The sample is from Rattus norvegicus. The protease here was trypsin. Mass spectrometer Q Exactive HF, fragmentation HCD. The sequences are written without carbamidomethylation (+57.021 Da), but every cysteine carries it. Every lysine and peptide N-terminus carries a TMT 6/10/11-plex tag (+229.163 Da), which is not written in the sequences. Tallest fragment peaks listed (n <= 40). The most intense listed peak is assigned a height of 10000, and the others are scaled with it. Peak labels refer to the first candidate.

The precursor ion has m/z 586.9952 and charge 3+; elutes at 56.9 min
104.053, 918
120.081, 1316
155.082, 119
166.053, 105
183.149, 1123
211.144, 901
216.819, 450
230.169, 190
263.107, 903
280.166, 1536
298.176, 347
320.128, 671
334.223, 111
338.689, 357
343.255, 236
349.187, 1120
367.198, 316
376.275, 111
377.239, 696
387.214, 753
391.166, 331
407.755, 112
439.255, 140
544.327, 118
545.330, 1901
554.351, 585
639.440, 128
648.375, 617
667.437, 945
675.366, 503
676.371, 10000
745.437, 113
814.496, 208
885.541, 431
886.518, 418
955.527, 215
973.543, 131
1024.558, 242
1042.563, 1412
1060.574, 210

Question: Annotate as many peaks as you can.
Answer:
| m/z | ion |
|---|---|
| 104.05 | immonium M |
| 120.08 | immonium F |
| 166.05 | y1 |
| 230.17 | whole tag |
| 263.11 | y2 |
| 320.13 | y3 |
| 343.26 | b1 |
| 391.17 | y4 |
| 554.35 | b3 |
| 639.44 | a4 |
| 667.44 | b4 |
| 885.54 | b6 |

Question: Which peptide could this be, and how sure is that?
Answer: IPNIFAIGDVVAGPM[+15.9949] 95%

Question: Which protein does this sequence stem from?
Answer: Dihydrolipoyl dehydrogenase, mitochondrial (Dld, Q6P6R2), residues 347 to 361.

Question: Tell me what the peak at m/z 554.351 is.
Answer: Assignment for m/z 554.351: b3, i.e. the first 3 residues (IPN), charge 1+.

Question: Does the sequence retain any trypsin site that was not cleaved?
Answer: It has none.